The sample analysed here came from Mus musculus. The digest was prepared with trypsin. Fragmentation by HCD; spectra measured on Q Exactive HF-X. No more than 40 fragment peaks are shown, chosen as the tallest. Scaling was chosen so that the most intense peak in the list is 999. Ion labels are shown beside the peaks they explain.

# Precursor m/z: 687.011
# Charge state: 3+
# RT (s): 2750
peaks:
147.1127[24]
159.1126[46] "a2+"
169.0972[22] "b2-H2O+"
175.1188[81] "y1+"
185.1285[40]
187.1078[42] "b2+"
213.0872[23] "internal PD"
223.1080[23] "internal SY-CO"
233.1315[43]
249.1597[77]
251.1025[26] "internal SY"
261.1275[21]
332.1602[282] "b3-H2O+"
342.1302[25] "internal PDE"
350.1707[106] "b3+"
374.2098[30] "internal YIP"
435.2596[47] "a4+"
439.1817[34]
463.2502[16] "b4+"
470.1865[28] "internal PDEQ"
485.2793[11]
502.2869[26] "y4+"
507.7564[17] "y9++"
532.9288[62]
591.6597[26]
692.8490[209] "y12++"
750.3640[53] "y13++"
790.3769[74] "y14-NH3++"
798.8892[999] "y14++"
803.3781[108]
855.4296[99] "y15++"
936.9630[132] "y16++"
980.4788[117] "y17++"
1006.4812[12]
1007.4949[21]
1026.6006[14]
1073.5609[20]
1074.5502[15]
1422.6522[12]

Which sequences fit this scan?
VSYIPDEQITQGPENGRR, confident

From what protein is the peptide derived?
Insulin-like growth factor 2 mRNA-binding protein 1 (Igf2bp1, O88477), residues 151 to 168.

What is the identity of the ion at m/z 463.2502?
m/z 463.2502: b4+, the first 4 residues (VSYI), charge 1+.

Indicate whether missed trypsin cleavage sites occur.
1; cleavage was missed after R17.